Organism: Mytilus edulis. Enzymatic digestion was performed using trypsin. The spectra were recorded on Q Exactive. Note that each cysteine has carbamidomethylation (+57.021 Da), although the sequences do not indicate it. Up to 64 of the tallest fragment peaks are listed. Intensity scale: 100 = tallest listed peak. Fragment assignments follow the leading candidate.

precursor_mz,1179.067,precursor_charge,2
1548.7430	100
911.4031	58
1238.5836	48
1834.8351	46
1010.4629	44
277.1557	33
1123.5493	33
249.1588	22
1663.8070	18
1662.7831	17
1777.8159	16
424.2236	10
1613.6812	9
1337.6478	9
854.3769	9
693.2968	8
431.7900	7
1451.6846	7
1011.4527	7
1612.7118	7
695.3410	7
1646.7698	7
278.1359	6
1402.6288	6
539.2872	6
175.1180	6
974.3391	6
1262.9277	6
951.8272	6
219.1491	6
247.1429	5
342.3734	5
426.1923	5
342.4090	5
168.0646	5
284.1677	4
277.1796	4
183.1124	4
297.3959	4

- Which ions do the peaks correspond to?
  {"y1 +R": 175.1180, "y6": 854.3769, "y7 +G": 911.4031, "y8 +V": 1010.4629, "y9 +I": 1123.5493, "y10 +D": 1238.5836, "y11 +V": 1337.6478, "y12 +N": 1451.6846, "y13 +P": 1548.7430, "y14 +N": 1662.7831, "y16 +GD": 1834.8351, "b2 +LY": 277.1557, "b3 +F": 424.2236, "b6 +VGD": 695.3410, "b15": 1663.8070, "b16 +N": 1777.8159, "b15-17": 1646.7698, "a2": 249.1588, "int. FV-28": 219.1491, "int. FV": 247.1429}

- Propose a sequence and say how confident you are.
  LYFVGDNPNVDIVGCNLYER
Certainty: confident

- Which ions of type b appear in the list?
  b2, b3, b6, b15 and b16.